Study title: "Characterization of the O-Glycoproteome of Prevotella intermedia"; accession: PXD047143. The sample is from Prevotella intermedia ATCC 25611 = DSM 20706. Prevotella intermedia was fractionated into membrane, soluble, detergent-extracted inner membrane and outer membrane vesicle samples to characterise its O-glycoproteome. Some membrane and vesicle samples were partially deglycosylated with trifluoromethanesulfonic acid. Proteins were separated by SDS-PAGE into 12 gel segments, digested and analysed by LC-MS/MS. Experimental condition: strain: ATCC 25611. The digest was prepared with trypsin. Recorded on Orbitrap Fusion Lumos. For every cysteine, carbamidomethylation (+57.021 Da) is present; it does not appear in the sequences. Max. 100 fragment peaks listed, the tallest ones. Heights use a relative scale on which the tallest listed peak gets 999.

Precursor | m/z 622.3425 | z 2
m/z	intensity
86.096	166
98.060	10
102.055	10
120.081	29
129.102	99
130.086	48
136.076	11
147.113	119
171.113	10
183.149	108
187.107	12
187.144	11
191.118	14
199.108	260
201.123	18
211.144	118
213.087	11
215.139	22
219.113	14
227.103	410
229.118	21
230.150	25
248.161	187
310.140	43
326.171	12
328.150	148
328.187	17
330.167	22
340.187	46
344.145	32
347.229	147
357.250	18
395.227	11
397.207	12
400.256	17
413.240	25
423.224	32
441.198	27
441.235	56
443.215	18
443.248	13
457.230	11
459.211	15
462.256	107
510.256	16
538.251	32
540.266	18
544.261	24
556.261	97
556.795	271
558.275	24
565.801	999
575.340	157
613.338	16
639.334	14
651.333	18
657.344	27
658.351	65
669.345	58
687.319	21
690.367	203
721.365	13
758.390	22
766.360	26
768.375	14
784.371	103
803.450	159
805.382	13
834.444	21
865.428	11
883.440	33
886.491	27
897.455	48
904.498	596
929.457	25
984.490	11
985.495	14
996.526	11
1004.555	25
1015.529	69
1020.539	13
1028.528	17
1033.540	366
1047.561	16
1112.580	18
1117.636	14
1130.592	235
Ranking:
  IPETLDIDVTK | 99%
Mods: none; Calculated mass: 1242.6707 Da; Precursor mass error: -0.2 ppm; Share of listed intensity explained: 87%; Bond coverage: 10 of 10; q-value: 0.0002; Protein match: Large ribosomal subunit protein bL25 (rplY, A0A2M8TU77); Position in protein: 142-152; Species: Prevotella intermedia; Observed mass: 1242.670 Da; Specificity: one end was not made by the enzyme; Order not fixed by the main ion series: none
Fragment assignments:
147.113,y(1)
248.161,y(2)
347.229,y(3)
462.256,y(4)
575.340,y(5)
690.367,y(6)
803.450,y(7)
904.498,y(8)
1033.540,y(9)
1130.592,y(10)
565.801,y(10) 2+
211.144,b(2)
340.187,b(3)
441.235,b(4)
669.345,b(6)
897.455,b(8)
996.526,b(9)
129.102,y(1)-H2O
130.086,y(1)-NH3
230.150,y(2)-H2O
886.491,y(8)-H2O
1015.529,y(9)-H2O
1112.580,y(10)-H2O
556.795,y(10)-H2O 2+
423.224,b(4)-H2O
651.333,b(6)-H2O
183.149,a(2)
413.240,a(4)
613.338,precursor-H2O 2+
187.144,internal TL-CO
199.108,internal PE-CO
201.123,internal VT
215.139,internal TL
227.103,internal PE
229.118,internal LD
310.140,internal PET-H2O
328.150,internal PET
328.187,internal IDV
330.167,internal TLD
344.145,internal DID
443.215,internal DIDV
443.248,internal TLDI
457.230,internal LDID
459.211,internal ETLD
556.261,internal PETLD
86.096,immonium L/I
102.055,immonium E